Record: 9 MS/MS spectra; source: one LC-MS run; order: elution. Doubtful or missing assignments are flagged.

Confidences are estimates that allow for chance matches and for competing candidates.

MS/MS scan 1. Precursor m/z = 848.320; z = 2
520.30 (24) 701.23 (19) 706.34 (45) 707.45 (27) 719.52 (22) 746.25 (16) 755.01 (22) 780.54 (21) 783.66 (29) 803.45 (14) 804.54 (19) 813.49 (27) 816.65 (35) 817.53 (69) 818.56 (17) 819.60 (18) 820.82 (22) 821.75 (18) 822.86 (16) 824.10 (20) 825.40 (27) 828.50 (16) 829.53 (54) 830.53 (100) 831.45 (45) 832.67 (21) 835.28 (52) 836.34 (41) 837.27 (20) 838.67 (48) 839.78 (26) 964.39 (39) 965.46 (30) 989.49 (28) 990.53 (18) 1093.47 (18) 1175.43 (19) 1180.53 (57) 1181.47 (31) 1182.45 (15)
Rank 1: GEAEQ[Deamidated]SEEEGEEEDK
Conf.: 0.60
Other contenders: GEAEQSEEEGEEEDK with an M+1 precursor (0.30)
Assigned peaks (top candidate): 520.30: y4; 706.34: y6; 707.45: y6 13C; 835.28: y7; 964.39: y8; 965.46: y8 13C; 1093.47: y9; 1180.53: y10; 1181.47: y10 13C

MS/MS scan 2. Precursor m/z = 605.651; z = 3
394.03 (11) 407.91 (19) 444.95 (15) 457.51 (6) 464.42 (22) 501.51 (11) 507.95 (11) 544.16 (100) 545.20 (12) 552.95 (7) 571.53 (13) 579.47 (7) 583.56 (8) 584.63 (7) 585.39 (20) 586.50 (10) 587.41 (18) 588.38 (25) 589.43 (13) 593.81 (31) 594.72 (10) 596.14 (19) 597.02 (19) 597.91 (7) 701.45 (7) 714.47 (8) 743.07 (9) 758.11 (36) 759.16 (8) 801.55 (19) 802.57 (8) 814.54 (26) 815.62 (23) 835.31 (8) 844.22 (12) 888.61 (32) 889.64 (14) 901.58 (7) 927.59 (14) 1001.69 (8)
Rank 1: SSRPD[Carbamidomethyl]TLLSSEQRPGK
Conf.: 0.55
Other contenders: [Carbamidomethyl]-SSRPDTLLSSEQRPGK (0.15); anything else (0.30)
Assigned peaks (top candidate): 407.91: b7++; 444.95: y8++; 457.51: y4; 464.42: b8++; 501.51: y9++; 507.95: b9++; 585.39: y5; 586.50: y5 13C; 701.45: b6; 714.47: y6; 743.07: y13++; 758.11: b13++; 801.55: y7; 802.57: y7 13C; 814.54: b7; 835.31: b15++; 888.61: y8; 889.64: y8 13C; 927.59: b8; 1001.69: y9

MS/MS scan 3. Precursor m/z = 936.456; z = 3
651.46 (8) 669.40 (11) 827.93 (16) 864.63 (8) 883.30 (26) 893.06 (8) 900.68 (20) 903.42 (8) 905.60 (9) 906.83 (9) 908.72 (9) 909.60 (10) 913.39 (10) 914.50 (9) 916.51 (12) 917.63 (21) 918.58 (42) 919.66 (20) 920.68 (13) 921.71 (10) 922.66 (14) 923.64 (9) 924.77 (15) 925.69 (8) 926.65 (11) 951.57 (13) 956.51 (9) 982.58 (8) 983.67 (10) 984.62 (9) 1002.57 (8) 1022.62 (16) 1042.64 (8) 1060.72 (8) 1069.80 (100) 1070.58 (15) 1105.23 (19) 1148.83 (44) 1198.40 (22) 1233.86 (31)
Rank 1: SPGVAVSAPPKPQSPAQNAASSQDGSQDK with an M+1 precursor
Conf.: 0.60
Other contenders: SPGVAVSAPPKPQSPAQN[Deamidated]AASSQDGSQDK (0.20); SPGVAVSAPPKPQSPAQ[Deamidated]NAASSQDGSQDK (0.05); SPGVAVSAPPKPQ[Deamidated]SPAQNAASSQDGSQDK (0.05)
Assigned peaks (top candidate): 651.46: b8-H2O; 669.40: b8; 864.63: y8; 893.06: b19++; 908.72: y18++; 951.57: y9; 1022.62: y10; 1069.80: y21++; 1105.23: y22++; 1148.83: y23++; 1198.40: y24++; 1233.86: y25++

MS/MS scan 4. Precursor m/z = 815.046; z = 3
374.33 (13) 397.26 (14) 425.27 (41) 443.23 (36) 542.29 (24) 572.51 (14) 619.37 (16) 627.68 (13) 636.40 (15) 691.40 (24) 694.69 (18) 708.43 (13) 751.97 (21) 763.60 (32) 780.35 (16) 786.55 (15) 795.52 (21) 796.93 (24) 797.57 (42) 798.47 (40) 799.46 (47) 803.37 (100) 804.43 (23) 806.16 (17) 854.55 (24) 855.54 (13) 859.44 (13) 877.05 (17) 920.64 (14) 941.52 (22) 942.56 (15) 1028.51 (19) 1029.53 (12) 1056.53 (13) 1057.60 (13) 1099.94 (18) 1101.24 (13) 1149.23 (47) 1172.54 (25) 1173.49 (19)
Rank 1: KVAELEEEQSQGSSSYSD[Carbamidomethyl]WVK
Conf.: 0.70
Other contenders: anything else (0.30)
Assigned peaks: 572.51: b10++; 636.40: b11++; 691.40: y5; 694.69: y12++; 708.43: b13++; 751.97: b14++; 786.55: b15-H2O++; 795.52: b15++; 799.46: b7; 854.55: y6; 855.54: y6 13C; 877.05: b16++; 920.64: b17++; 941.52: y7; 942.56: y7 13C; 1028.51: y8; 1029.53: y8 13C; 1056.53: b9; 1149.23: b20++; 1172.54: y10; 1173.49: y10 13C

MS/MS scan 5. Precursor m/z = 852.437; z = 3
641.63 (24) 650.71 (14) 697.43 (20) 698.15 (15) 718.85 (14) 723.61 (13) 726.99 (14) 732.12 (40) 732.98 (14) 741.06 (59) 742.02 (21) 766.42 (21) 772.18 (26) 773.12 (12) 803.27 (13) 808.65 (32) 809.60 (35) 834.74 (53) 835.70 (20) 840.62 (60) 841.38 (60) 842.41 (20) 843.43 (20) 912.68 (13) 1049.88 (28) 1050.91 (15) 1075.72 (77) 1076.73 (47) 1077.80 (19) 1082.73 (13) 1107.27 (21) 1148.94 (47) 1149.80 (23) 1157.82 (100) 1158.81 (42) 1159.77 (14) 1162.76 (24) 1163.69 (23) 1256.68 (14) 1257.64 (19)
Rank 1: IQTDTC[Propionamide]HSTVVHSPEVYSVIIR
Conf.: 0.35
Other contenders: anything else (0.65)
Assigned peaks: 650.71: y11++; 697.43: b12++; 732.12: b13-H2O++; 741.06: b13++; 843.43: y15++; 1049.88: y18++; 1075.72: y9; 1076.73: y9 13C; 1107.27: y19++; 1157.82: y20++; 1162.76: y10; 1256.68: b11

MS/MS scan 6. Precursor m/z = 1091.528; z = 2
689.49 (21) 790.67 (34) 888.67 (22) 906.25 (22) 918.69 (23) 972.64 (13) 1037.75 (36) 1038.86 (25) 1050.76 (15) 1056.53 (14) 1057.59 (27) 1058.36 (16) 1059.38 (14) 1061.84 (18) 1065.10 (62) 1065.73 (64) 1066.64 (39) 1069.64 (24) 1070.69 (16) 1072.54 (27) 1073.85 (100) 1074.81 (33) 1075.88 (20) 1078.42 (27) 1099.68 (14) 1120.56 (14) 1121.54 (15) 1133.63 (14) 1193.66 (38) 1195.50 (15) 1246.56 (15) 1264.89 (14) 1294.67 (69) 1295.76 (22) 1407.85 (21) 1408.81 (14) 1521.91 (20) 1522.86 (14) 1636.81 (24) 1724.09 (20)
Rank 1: LEESSNN[Deamidated]LTQFQTTEAQLK
Conf.: 0.50
Other contenders: LEESSN[Deamidated]NLTQFQTTEAQLK (0.45)
Assigned peaks (top candidate): 689.49: y6; 790.67: y7; 888.67: b8; 906.25: y16++; 918.69: y8; 972.64: b9-NH3; 1065.73: y9; 1066.64: y9 13C; 1099.68: b10-H2O; 1193.66: y10; 1246.56: b11-H2O; 1264.89: b11; 1294.67: y11; 1295.76: y11 13C; 1407.85: y12; 1408.81: y12 13C; 1636.81: y14; 1724.09: y15 or b15

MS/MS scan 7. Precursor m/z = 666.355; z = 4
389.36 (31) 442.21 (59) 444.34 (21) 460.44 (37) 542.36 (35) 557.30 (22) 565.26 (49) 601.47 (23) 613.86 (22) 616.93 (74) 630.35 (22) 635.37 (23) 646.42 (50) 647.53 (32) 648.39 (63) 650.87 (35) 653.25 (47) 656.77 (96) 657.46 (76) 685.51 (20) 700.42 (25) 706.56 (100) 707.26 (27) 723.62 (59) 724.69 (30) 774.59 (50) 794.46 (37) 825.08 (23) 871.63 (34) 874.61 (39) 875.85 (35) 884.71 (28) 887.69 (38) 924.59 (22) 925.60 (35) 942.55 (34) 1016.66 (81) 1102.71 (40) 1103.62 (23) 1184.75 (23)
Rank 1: none found

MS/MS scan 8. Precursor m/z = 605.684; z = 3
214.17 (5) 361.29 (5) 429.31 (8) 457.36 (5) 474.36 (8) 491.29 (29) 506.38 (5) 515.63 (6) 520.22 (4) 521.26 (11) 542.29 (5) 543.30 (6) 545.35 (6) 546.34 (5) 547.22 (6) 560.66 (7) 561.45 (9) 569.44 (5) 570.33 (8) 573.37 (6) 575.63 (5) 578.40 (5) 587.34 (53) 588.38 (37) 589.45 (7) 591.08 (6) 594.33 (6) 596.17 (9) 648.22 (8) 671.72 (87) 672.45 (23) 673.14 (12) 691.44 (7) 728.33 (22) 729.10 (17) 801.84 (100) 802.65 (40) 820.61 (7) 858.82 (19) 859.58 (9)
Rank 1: VNFLPEIITLSKE[Carbamidomethyl]VR
Conf.: 0.20
Other contenders: VNFLPEIITLSK[Carbamidomethyl]EVR (0.10); anything else (0.70)
Assigned peaks (top candidate): 214.17: b2; 361.29: b3; 474.36: b4; 570.33: y4-H2O; 671.72: y11++; 672.45: a6; 728.33: y12++; 801.84: y13++; 858.82: y14++

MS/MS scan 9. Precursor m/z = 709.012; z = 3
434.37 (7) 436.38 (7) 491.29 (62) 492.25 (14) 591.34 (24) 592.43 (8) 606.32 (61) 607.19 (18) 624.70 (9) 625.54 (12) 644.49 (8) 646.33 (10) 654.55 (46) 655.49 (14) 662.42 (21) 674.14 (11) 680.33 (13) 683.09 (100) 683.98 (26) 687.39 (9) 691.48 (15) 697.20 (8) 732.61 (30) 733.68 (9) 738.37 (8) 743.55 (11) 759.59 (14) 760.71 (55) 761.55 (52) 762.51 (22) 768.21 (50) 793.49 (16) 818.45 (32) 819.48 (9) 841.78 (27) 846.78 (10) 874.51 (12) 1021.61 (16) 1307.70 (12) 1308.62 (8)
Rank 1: GDSALFAVN[Deamidated]GFNILVDGGSDR
Conf.: 0.70
Other contenders: GDSALFAVNGFN[Deamidated]ILVDGGSDR (0.15)
Assigned peaks (top candidate): 434.37: y4; 491.29: y5; 492.25: y5 13C; 591.34: b6; 592.43: b6 13C; 606.32: y6; 607.19: y6 13C; 625.54: y12++; 654.55: b13++; 662.42: b7; 683.09: y13++; 687.39: y7-H2O; 732.61: y14++; 760.71: b15++; 768.21: y15++; 818.45: y8; 819.48: y8 13C; 841.78: y16++; 846.78: b17++; 1307.70: b13; 1308.62: b13 13C

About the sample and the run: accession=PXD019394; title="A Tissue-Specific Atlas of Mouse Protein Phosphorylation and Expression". Sample species: Mus musculus. Part of a tissue atlas of mouse protein expression and phosphorylation across nine tissues. These runs hold brain protein expression profiled by GeLC-MS, with 12 gel slices, and testis phosphoproteome profiled by SCX fractionation and IMAC enrichment, with 12 fractions each injected twice. Recorded for this sample: run type: fraction series; material: brain; extract: whole proteome, in-gel tryptic digest; fraction: 1. The proteins had been digested by trypsin. Fragment spectra were generated by CID and measured on LTQ Orbitrap. The fragment scans are low resolution (about ±0.5 m/z).